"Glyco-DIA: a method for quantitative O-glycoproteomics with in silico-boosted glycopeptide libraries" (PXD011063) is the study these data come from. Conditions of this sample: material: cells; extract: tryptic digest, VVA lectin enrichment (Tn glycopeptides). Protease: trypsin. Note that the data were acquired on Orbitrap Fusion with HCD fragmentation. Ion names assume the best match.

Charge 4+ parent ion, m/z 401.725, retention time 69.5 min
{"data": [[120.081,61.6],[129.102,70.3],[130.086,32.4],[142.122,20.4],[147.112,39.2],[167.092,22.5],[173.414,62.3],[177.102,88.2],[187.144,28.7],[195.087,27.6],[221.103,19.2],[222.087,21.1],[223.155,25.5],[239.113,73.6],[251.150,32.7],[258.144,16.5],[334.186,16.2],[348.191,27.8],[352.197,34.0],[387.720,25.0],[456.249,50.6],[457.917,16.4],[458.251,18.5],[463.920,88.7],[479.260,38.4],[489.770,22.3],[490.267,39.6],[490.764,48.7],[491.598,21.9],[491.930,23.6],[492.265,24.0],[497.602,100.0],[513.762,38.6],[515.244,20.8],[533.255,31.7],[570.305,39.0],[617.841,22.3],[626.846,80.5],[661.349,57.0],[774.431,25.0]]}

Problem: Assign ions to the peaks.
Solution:
ion	m/z
y1 +K	147.112
y4 +EQE	533.255
y5 +K	661.349
y6 +L	774.431
y6(2+)	387.720
y7(2+) +H	456.249
y8(2+) +D	513.762
y9(2+) +I	570.305
y10(2+) +L	626.846
y11(3+) +H	463.920
y11(4+)	348.191
y12(3+) +T	497.602
b3 +LTH	352.197
y1-18	129.102
y1-17	130.086
y2-18	258.144
y4-18	515.244
y10-18(2+)	617.841
b3-18	334.186
a2	187.144
int. TH-18	221.103
int. HL-28	223.155
int. TH	239.113
int. HL	251.150
int. HLID	479.260

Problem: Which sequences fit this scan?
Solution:
- LTHLIDHLKEQEK, very strong, 99%